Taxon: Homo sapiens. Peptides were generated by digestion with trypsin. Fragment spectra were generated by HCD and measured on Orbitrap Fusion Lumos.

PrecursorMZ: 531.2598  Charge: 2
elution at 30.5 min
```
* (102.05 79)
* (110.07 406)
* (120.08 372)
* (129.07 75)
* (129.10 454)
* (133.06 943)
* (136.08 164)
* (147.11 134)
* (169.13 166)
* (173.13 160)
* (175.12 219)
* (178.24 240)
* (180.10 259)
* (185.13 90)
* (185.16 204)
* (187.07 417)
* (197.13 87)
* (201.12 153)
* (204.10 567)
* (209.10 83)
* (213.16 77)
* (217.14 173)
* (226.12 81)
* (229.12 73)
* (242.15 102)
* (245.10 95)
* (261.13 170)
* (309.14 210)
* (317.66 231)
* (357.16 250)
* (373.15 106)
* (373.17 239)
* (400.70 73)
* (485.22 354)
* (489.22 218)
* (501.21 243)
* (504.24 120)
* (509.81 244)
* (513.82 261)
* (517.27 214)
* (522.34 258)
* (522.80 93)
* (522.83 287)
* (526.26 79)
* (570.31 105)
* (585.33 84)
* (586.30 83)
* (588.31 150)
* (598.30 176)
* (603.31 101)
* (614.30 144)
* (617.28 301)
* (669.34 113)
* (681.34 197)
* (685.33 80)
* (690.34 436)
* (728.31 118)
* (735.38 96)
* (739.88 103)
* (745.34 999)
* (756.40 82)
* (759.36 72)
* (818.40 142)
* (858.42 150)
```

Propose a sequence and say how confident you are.
LM[Oxidation]PMQQIAN (fairly confident, 90%) / LMPM[Oxidation]QQIAN (doubtful, 10%)

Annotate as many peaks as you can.
745.34 -> b6, 133.06 -> y1, 204.10 -> y2, 187.07 -> y2-17, 485.22 -> int PMQQ, 617.28 -> b5, 357.16 -> int PMQ, 489.22 -> b4, 681.34 -> b6-64, 598.30 -> int PMQQI, 261.13 -> b2, 858.42 -> b7, 728.31 -> b6-17, 669.34 -> int PMQQIA, 197.13 -> b2-64

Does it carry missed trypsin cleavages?
No missed sites.

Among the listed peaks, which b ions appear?
b2, b4, b5, b6 and b7.

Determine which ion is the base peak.
The peak at m/z 745.34 comes from b6, that is, the first 6 residues (LMPMQQ), charge 1+.

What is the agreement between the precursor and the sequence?
Error in ppm: +0.5 (calculated m/z 531.2595).